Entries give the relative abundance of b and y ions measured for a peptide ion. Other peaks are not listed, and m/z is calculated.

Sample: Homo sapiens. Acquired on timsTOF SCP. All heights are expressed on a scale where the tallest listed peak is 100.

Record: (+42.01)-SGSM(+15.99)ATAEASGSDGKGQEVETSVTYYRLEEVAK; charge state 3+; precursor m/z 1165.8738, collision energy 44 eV
317.218: 74 [y3]
446.261: 67 [y4]
492.176: 73 [b5]
593.224: 57 [b6]
664.261: 83 [b7]
844.489: 20 [y7]
864.340: 58 [b9]
893.965: 100 [y15++]
1143.584: 67 [y20++]

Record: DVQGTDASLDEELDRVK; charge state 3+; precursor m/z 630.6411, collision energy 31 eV
215.103: 33 [b2]
343.161: 44 [b3]
402.282: 51 [y3]
502.256: 40 [y8++]
517.309: 19 [y4]
558.798: 73 [y9++]
602.314: 52 [y10++]
630.393: 15 [y5]
637.833: 31 [y11++]
687.294: 46 [b7]
695.346: 100 [y12++]
745.870: 30 [y13++]
759.436: 51 [y6]
774.381: 76 [y14++]
838.410: 54 [y15++]
872.405: 45 [b16++]
888.479: 36 [y7]
1003.505: 17 [y8]
1116.589: 4 [y9]
1203.622: 24 [y10]

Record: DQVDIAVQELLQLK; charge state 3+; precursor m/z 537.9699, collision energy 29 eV
388.255: 100 [y3]
458.188: 58 [b4]
501.340: 36 [y4]
614.424: 64 [y5]
642.309: 57 [b6]
743.466: 44 [y6]
871.525: 52 [y7]

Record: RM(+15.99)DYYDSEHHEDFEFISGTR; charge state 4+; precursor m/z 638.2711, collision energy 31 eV
419.171: 76 [b3]
420.220: 36 [y4]
533.304: 60 [y5]
680.373: 62 [y6]
737.839: 69 [y12++]
797.797: 100 [b12++]
809.415: 51 [y7]
935.852: 77 [b14++]
1213.458: 40 [b9]

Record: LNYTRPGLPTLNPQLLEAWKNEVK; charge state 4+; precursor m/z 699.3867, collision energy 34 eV
375.224: 62 [y3]
391.198: 84 [b3]
506.782: 94 [b9++]
617.362: 77 [y5]
648.346: 95 [b5]
727.904: 100 [y12++]
784.925: 79 [y13++]
802.421: 55 [b7]
803.441: 58 [y6]
839.967: 80 [b15++]
841.467: 83 [y14++]
874.478: 74 [y7]
915.505: 53 [b8]
940.517: 68 [y16++]
1113.605: 77 [b10]
1229.689: 65 [y10]

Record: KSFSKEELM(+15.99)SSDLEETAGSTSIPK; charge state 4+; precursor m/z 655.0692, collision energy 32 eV
244.166: 40 [y2]
316.684: 91 [y6++]
357.250: 52 [y3]
363.203: 50 [b3]
418.711: 50 [b7++]
431.237: 85 [y9++]
444.282: 49 [y4]
545.329: 56 [y5]
560.280: 16 [y11++]
578.330: 45 [b5]
632.361: 19 [y6]
689.383: 27 [y7]
693.316: 66 [b12++]
717.852: 82 [y14++]
749.858: 100 [b13++]
760.420: 33 [y8]
761.368: 73 [y15++]
814.380: 52 [b14++]
834.885: 41 [y16++]
836.415: 13 [b7]
861.468: 40 [y9]
878.901: 49 [b15++]
891.427: 21 [y17++]
929.425: 60 [b16++]
990.510: 13 [y10]
1434.696: 46 [y14]

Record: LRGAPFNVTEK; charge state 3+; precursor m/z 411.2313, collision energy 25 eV
248.156: 26 [b5++]
270.192: 21 [b2]
276.155: 21 [y2]
321.690: 61 [b6++]
327.214: 33 [b3]
377.203: 100 [y3]
378.711: 28 [b7++]
398.251: 99 [b4]
476.271: 18 [y4]
590.314: 23 [y5]
642.372: 50 [b6]
737.383: 16 [y6]
756.415: 31 [b7]
855.484: 21 [b8]

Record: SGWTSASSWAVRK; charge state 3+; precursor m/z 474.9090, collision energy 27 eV
303.214: 91 [y2]
331.140: 70 [b3]
402.282: 31 [y3]
432.188: 51 [b4]
473.319: 56 [y4]
496.270: 80 [y9++]
546.793: 99 [y10++]
659.399: 68 [y5]
746.431: 76 [y6]
764.321: 100 [b8]
833.463: 36 [y7]
904.500: 37 [y8]
991.532: 23 [y9]

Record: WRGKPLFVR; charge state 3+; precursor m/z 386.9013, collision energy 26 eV
274.187: 20 [y2]
313.182: 45 [b5++]
343.188: 41 [b2]
400.209: 11 [b3]
421.256: 83 [y3]
486.809: 16 [y8++]
528.304: 100 [b4]
534.340: 82 [y4]
625.357: 20 [b5]
631.393: 23 [y5]

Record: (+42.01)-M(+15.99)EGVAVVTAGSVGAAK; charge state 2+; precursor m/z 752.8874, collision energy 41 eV
319.096: 34 [b2]
346.208: 84 [y4]
376.117: 100 [b3]
445.277: 23 [y5]
475.186: 90 [b4]
532.309: 47 [y6]
546.223: 68 [b5]
589.330: 79 [y7]
645.291: 55 [b6]
660.367: 44 [y8]
744.360: 42 [b7]
761.415: 47 [y9]
860.484: 27 [y10]
959.552: 55 [y11]
1030.589: 79 [y12]
1129.658: 62 [y13]

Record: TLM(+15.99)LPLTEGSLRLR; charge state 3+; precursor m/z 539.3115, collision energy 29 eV
215.139: 80 [b2]
415.746: 97 [y7++]
522.812: 100 [y9++]
571.338: 42 [y10++]
572.311: 43 [b5]
664.866: 58 [b12++]
685.395: 42 [b6]
786.443: 92 [b7]
830.484: 86 [y7]
931.532: 42 [y8]
1044.616: 33 [y9]

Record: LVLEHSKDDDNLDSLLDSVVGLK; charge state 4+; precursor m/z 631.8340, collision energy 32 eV
260.197: 36 [y2]
317.218: 81 [y3]
415.753: 100 [y8++]
416.287: 65 [y4]
455.286: 43 [b4]
515.355: 57 [y5]
602.387: 90 [y6]
633.802: 74 [b11++]
690.344: 81 [b12++]
717.414: 70 [y7]
747.857: 68 [b13++]
791.373: 86 [b14++]
830.498: 47 [y8]
847.915: 47 [b15++]

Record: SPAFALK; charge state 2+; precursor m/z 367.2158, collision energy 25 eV
260.197: 75 [y2]
331.234: 26 [y3]
403.198: 24 [b4]
478.302: 54 [y4]
549.340: 100 [y5]
587.319: 77 [b6]
646.392: 39 [y6]

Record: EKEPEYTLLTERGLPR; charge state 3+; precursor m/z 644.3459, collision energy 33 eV
258.145: 45 [b2]
272.172: 31 [y2]
387.187: 41 [b3]
471.280: 30 [y8++]
527.822: 41 [y9++]
578.346: 29 [y10++]
598.378: 18 [y5]
659.878: 32 [y11++]
667.330: 30 [b11++]
724.399: 64 [y12++]
727.421: 13 [y6]
772.925: 100 [y13++]
773.891: 27 [b13++]
837.446: 33 [y14++]
1054.637: 17 [y9]